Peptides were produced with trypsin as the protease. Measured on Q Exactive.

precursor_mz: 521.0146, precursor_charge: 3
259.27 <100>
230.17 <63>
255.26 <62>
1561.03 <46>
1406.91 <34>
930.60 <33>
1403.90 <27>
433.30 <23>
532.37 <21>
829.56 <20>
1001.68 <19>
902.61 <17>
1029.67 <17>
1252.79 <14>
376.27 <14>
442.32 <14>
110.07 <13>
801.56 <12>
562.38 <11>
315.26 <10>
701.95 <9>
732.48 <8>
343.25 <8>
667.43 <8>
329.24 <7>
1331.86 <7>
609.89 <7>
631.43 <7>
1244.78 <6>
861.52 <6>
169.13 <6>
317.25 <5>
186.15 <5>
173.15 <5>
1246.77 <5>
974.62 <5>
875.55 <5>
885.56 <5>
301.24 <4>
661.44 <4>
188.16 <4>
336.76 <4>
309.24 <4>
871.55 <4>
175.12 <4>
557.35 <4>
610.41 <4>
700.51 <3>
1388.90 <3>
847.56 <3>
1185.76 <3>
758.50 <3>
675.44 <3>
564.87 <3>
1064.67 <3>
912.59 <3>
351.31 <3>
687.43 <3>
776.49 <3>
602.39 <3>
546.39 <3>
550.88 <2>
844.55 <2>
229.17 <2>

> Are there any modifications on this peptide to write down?
Yes, this peptide carries a TMT 6/10/11-plex tag on the N-terminus, a TMT 6/10/11-plex tag on K2 and a TMT 6/10/11-plex tag on K8.

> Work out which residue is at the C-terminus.
Residue: lysine (K).

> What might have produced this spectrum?
(tmt)-IK(tmt)ETVVGK(tmt)
Reliability: 0.99

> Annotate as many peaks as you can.
230.17 = cleaved tag | 1561.03 = precursor | 930.60 = b4 | 433.30 = y2 | 532.37 = y3 | 829.56 = b3 | 1001.68 = a5 | 902.61 = a4 | 1029.67 = b5 | 376.27 = y1 | 801.56 = a3 | 315.26 = a1 | 732.48 = y5 | 343.25 = b1 | 609.89 = y7++ | 631.43 = y4 | 861.52 = y6 | 700.51 = b2 | 1185.76 = b7 | 564.87 = b6++ | 912.59 = b4-H2O | 687.43 = int(K(tmt)ETV)

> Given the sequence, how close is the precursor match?
Error 0.0 ppm vs. calculated m/z 521.0146.

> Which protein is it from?
Uncharacterized protein (KIW84_015425, A0A9D5BQR4, Pisum sativum), residues 305 to 312 (not unique: other genes encoding it, 1).

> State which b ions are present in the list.
b1, b2, b3, b4, b5, b6 and b7.

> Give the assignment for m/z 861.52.
Ion: y6. m/z: 861.52. Corresponds to the last 6 residues (ETVVGK), charge 1+.